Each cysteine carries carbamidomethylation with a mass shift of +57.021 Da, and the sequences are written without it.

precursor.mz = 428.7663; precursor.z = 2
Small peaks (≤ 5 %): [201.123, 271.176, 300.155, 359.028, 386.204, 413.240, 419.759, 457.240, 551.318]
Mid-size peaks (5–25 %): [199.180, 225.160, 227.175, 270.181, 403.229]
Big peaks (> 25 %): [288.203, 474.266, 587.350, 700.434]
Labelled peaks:
199.180	LI-CO internal
227.175	LI internal
270.181	b3
271.176	y2-NH3
288.203	y2
300.155	IAD internal
386.204	y3-NH3
403.229	y3
413.240	LIAD internal
419.759	parent-H2O²⁺
457.240	y4-NH3
474.266	y4
551.318	b6-H2O
587.350	y5
700.434	y6
Putative peptide: GVLIADIR [0.99]
PTMs: none
Elemental formula: C38H69N11O11
Calculated mass: 855.5178 Da
Explained intensity: 96%
Bond coverage: 5 of 7
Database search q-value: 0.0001
Organism: Chaetomium thermophilum
Measured neutral mass: 855.518 Da
Order not shown by the fragments: G1-V2, I7-R8

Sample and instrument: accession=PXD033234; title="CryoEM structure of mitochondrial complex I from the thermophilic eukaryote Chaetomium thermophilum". The material is from Thermochaetoides thermophila. Purified complex I reduced with TCEP, alkylated with IAA, digested on S-Trap, C18 desalted; nanoLC on 50 cm C18 column, 45 min gradient, Orbitrap Fusion Lumos data-dependent HCD. Experimental condition: material: purified mitochondrial complex I. The protease here was trypsin. Spectra were acquired by HCD fragmentation; the instrument was Orbitrap Fusion Lumos.